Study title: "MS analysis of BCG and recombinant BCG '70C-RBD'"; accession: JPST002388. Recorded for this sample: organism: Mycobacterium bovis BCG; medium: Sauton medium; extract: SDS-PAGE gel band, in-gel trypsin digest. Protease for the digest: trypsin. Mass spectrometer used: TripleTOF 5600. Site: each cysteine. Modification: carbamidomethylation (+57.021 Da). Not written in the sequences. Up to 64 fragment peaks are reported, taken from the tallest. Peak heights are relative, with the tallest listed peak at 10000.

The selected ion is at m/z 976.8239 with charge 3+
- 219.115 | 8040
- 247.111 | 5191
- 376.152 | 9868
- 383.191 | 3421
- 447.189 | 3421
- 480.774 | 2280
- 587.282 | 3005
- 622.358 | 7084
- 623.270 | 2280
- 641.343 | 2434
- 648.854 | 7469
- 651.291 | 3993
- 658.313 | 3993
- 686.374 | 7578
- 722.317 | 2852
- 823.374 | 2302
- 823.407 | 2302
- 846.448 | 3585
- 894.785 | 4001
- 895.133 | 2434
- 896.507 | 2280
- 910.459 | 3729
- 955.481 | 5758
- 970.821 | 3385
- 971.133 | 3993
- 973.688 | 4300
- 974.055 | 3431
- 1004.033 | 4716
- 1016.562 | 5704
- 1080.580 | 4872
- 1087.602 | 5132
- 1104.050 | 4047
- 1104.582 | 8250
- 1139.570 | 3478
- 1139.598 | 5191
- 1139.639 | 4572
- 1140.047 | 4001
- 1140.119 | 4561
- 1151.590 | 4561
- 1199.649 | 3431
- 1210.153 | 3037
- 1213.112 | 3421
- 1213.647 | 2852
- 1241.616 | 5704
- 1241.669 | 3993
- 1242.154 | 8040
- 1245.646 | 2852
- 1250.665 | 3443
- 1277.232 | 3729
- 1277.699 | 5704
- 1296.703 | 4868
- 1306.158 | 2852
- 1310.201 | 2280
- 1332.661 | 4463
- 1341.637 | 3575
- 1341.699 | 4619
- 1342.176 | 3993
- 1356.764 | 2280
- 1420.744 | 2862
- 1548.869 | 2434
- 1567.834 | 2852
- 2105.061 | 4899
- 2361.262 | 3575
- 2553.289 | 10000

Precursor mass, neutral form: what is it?
Mass (neutral) 2927.450 Da, computed as (m/z − 1.00728) × 3.

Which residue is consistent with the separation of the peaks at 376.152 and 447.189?
The gap is 71.037, which matches alanine (A), residue mass 71.037.

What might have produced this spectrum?
M(+15.99)VEAGFATVEDVDKAVVAGLSHPM(+15.99)GPLR
Probability: 99%

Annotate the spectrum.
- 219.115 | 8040 a2
- 247.111 | 5191 b2
- 376.152 | 9868 b3
- 383.191 | 3421 b4-CH4SO
- 447.189 | 3421 b4
- 480.774 | 2280 none
- 587.282 | 3005 b6-CH4SO
- 622.358 | 7084 y6-CH4SO
- 623.270 | 2280 none
- 641.343 | 2434 none
- 648.854 | 7469 none
- 651.291 | 3993 b6
- 658.313 | 3993 b7-CH4SO
- 686.374 | 7578 y6
- 722.317 | 2852 b7
- 823.374 | 2302 b8
- 823.407 | 2302 y7
- 846.448 | 3585 y8-CH4SO
- 894.785 | 4001 y26 3+
- 895.133 | 2434 y26 3+ isotope
- 896.507 | 2280 none
- 910.459 | 3729 y8
- 955.481 | 5758 p-CH4SO 3+
- 970.821 | 3385 p-H2O 3+
- 971.133 | 3993 p-NH3 3+
- 973.688 | 4300 none
- 974.055 | 3431 none
- 1004.033 | 4716 y19 2+
- 1016.562 | 5704 y10-CH4SO
- 1080.580 | 4872 y10
- 1087.602 | 5132 y11-CH4SO
- 1104.050 | 4047 y21 2+
- 1104.582 | 8250 none
- 1139.570 | 3478 none
- 1139.598 | 5191 y22 2+
- 1139.639 | 4572 none
- 1140.047 | 4001 none
- 1140.119 | 4561 y22 2+ isotope
- 1151.590 | 4561 y11
- 1199.649 | 3431 none
- 1210.153 | 3037 none
- 1213.112 | 3421 y23 2+
- 1213.647 | 2852 none
- 1241.616 | 5704 y24 2+
- 1241.669 | 3993 none
- 1242.154 | 8040 none
- 1245.646 | 2852 none
- 1250.665 | 3443 y12
- 1277.232 | 3729 none
- 1277.699 | 5704 none
- 1296.703 | 4868 none
- 1306.158 | 2852 none
- 1310.201 | 2280 none
- 1332.661 | 4463 y13-NH3
- 1341.637 | 3575 none
- 1341.699 | 4619 y26 2+
- 1342.176 | 3993 none
- 1356.764 | 2280 y14-CH4SO
- 1420.744 | 2862 y14
- 1548.869 | 2434 y15
- 1567.834 | 2852 none
- 2105.061 | 4899 none
- 2361.262 | 3575 y23-CH4SO
- 2553.289 | 10000 y25